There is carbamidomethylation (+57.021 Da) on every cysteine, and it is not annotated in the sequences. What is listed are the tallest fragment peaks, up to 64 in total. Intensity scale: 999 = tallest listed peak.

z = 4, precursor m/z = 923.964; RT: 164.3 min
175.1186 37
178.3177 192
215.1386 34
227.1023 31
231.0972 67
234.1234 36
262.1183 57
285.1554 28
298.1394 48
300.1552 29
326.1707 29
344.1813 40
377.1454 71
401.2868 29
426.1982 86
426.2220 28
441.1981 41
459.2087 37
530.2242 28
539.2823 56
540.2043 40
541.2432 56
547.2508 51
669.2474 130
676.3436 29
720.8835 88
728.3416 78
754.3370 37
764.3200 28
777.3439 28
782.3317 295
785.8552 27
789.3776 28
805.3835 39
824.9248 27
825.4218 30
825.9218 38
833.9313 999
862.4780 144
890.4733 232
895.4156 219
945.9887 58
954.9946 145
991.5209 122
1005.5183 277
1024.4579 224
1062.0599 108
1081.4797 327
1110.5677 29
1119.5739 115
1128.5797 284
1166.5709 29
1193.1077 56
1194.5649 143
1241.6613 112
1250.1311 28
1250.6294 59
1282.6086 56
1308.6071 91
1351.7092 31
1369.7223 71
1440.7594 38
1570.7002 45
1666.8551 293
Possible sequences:
#1 ADTHDEILEGLNFN(+0.98)LTEIPEAQIHEGFQELLR [high, 90%]
Modifications: deamidation on N14
Elemental formula: C163H250N42O56
Calculated monoisotopic mass: 3691.8006 Da
Matched intensity: 93%
Backbone bonds with an ion: 22 of 31
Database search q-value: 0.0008
Protein match: Alpha-1-antitrypsin (SERPINA1, P01009)
Measured neutral mass: 3691.827 Da
Order not fixed by the main ion series: A1-D5, P19-E20, G26-E29
Fragment matches: 833.9313 is y14²⁺, 1081.4797 is b10, 782.3317 is b7, 1666.8551 is y14, 1128.5797 is y9, 1005.5183 is y17²⁺, 890.4733 is y15²⁺, 1024.4579 is b9, 895.4156 is b8, 954.9946 is y16²⁺, 862.4780 is y7, 1194.5649 is b11, 669.2474 is b6, 991.5209 is y8, 1119.5739 is y19²⁺, 1241.6613 is y10, 1062.0599 is y18²⁺, 1308.6071 is b12, 720.8835 is y12²⁺, 426.1982 is internal-PEAQ, 728.3416 is b13²⁺, 377.1454 is internal-NFN(+0.98), 1369.7223 is y11, 231.0972 is internal-TE, 1250.6294 is y21²⁺ iso1, 945.9887 is y16-H2O²⁺, 262.1183 is internal-NF, 539.2823 is internal-PEAQI, 541.2432 is b10²⁺, 1193.1077 is y20²⁺, 298.1394 is internal-PEA, 1570.7002 is b14, 540.2043 is b5, 344.1813 is internal-LTE, 1440.7594 is y12, 825.9218 is y14-NH3²⁺ iso1, 754.3370 is a7, 459.2087 is internal-N(+0.98)LTE, 175.1186 is y1, 234.1234 is internal-NF-CO, 215.1386 is internal-LT, 227.1023 is internal-PE, 1351.7092 is y11-H2O, 825.4218 is y14-NH3²⁺, 1110.5677 is y9-H2O, 676.3436 is internal-PEAQIH, 401.2868 is y3, 326.1707 is internal-LTE-H2O, 1166.5709 is a11, 300.1552 is internal-LEG, 285.1554 is internal-GLN, 777.3439 is b14-NH3²⁺, 764.3200 is b7-H2O, 1250.1311 is y21²⁺, 785.8552 is b14²⁺, 824.9248 is y14-H2O²⁺

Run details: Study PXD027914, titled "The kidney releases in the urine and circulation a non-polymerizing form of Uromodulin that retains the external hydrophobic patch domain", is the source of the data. The sample analysed here came from Homo sapiens. The sample: method: Orbitrap Fusion Lumos, trypsin digest, EThcD. Peptides were generated by digestion with trypsin. Fragmentation mode: HCD.